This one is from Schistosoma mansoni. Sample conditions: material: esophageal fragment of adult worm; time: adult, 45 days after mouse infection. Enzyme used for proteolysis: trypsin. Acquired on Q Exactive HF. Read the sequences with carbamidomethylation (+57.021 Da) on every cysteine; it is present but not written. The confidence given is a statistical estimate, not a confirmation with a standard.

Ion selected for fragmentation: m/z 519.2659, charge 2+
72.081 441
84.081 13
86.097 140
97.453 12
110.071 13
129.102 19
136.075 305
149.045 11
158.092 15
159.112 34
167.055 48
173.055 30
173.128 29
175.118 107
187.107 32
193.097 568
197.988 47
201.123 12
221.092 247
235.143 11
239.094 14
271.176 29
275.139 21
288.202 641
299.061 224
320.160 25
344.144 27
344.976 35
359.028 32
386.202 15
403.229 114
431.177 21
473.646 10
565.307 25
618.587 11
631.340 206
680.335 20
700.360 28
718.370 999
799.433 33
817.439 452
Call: GYVSLDDLR, probability 99%
Modified residues: none
Elemental formula: C45H72N12O16
Precursor mass error: -1.6 ppm
Intensity explained: 88%
Bonds covered: 6 of 8
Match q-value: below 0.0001
Measured neutral mass: 1036.517 Da
Residues the ladder does not order: G1-Y2, L5-D6
Fragment annotation:
- 72.08: imm V
- 86.10: imm L/I
- 136.08: imm Y
- 158.09: y(1)-17
- 159.11: internal VS-28
- 173.13: internal SL-28
- 175.12: y(1)
- 187.11: internal VS
- 193.10: a(2)
- 201.12: internal SL
- 221.09: b(2)
- 271.18: y(2)-17
- 288.20: y(2)
- 320.16: b(3)
- 344.14: internal LDD
- 386.20: y(3)-17
- 403.23: y(3)
- 431.18: internal SLDD
- 631.34: y(5)
- 700.36: y(6)-18
- 718.37: y(6)
- 799.43: y(7)-18
- 817.44: y(7)